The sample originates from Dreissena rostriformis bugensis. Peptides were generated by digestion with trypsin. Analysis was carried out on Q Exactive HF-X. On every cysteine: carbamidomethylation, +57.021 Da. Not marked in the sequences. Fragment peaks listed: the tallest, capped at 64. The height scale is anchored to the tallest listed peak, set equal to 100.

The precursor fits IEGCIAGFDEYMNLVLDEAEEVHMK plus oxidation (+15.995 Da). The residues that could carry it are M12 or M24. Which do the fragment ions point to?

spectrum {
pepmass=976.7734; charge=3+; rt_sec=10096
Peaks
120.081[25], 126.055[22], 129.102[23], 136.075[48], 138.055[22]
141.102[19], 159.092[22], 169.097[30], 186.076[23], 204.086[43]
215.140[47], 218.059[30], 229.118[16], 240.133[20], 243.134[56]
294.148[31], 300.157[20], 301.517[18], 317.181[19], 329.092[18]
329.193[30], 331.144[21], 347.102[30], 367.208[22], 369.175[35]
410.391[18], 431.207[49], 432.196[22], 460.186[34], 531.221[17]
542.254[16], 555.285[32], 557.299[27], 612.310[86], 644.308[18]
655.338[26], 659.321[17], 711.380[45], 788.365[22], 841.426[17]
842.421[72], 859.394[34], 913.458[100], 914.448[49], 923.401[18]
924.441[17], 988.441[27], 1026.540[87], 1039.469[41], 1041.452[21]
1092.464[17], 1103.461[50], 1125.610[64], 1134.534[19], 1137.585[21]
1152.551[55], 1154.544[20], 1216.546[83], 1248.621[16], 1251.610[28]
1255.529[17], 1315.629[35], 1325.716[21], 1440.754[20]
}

ion(s): y3 at 431.207, y9 at 1103.461 and y10 at 1216.546 | fits: M24 | does not fit: M12. The location is M24: IEGCIAGFDEYMNLVLDEAEEVHM[+15.9949]K.

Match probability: 99%
Peak identities:
| m/z | ion |
|---|---|
| 294.148 | y2 |
| 431.207 | y3 |
| 659.321 | y5 |
| 788.365 | y6 |
| 859.394 | y7 |
| 988.441 | y8 |
| 1103.461 | y9 |
| 1216.546 | y10 |
| 1315.629 | y11 |
| 243.134 | b2 |
| 300.157 | b3 |
| 460.186 | b4 |
| 644.308 | b6 |
| 1092.464 | b10 |
| 1255.529 | b11 |
| 129.102 | y1-H2O |
| 367.208 | y3-CH4SO |
| 924.441 | y8-CH4SO |
| 1039.469 | y9-CH4SO |
| 1152.551 | y10-CH4SO |
| 215.140 | a2 |
| 329.092 | int(EGC-H2O) |
| 331.144 | int(GCI) |
| 347.102 | int(EGC) |
| 120.081 | imm. F |
| 136.075 | imm. Y |